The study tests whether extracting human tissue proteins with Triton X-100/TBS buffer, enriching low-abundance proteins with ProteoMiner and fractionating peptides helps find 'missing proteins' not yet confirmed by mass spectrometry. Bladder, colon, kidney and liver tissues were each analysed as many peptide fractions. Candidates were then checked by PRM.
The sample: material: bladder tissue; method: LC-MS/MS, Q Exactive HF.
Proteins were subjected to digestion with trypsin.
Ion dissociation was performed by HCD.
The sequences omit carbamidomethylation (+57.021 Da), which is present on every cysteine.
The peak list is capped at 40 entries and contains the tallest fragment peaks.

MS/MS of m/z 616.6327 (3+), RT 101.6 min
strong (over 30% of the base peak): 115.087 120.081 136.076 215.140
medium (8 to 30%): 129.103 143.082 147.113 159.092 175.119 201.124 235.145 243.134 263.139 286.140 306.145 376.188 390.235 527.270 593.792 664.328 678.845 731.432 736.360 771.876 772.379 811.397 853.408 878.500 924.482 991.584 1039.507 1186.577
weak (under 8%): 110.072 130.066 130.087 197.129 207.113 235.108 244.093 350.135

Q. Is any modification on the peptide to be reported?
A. Yes. On the peptide: carbamylation on the N-terminus.

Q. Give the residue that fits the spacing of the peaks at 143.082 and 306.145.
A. The difference is 163.063, which corresponds to tyrosine (Y), residue mass 163.063.

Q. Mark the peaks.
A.
175.119	y1 +R
527.270	y5
664.328	y6 +H
811.397	y7 +F
924.482	y8 +L
1039.507	y9 +D
1186.577	y10 +F
593.792	y10++
678.845	y12++ +GI
736.360	y13++ +D
771.876	y14++ +A
853.408	y15++ +Y
143.082	b1 +[Carbamyl]-V
306.145	b2 +Y
115.087	a1
207.113	internal YA-CO
235.108	internal YA
244.093	internal ADG
286.140	internal DGI
350.135	internal YAD
376.188	internal IFD
110.072	imm. H
120.081	imm. F
136.076	imm. Y
772.379	y14++ isotope

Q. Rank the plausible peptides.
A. [Carbamyl]-VYADGIFDLFHSGHAR
Probability correct: 99%

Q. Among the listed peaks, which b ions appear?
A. b1 and b2.